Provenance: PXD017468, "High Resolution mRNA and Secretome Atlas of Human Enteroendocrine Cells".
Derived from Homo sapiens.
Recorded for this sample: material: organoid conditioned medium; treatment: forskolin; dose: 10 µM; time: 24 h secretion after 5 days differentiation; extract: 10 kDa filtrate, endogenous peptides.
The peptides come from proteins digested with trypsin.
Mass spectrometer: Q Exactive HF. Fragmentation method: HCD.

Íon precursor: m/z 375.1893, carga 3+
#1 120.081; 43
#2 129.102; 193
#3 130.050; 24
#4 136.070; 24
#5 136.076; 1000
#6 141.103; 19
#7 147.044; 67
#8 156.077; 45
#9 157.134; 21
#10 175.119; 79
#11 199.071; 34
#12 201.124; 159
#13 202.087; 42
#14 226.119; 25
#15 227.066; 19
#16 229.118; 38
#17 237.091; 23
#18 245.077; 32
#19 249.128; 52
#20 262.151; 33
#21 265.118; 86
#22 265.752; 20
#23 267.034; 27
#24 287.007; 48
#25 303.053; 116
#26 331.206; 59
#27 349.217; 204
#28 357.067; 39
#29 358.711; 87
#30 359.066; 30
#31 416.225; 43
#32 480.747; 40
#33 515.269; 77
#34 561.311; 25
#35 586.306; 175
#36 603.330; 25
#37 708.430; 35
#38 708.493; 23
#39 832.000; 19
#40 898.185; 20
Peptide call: YEDIANRSR - very high, 99%
Formula: C46H74N16O17 | Monoisotopic mass: 1122.5418 Da | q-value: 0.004 | Measured neutral mass: 1122.546 Da | Termini: one end was not made by the enzyme | Residues whose order the peaks leave open: A5-R7
Assigned peaks: 175.119 y1 +R, 262.151 y2 +S, 603.330 y5 +ANR, 358.711 y6++ +I, 416.225 y7++ +D, 480.747 y8++ +E, 515.269 y4-NH3, 586.306 y5-NH3, 265.118 a2, 201.124 int. DI-CO, 227.066 int. ED-H2O, 229.118 int. DI, 245.077 int. ED, 136.076 Imm-Y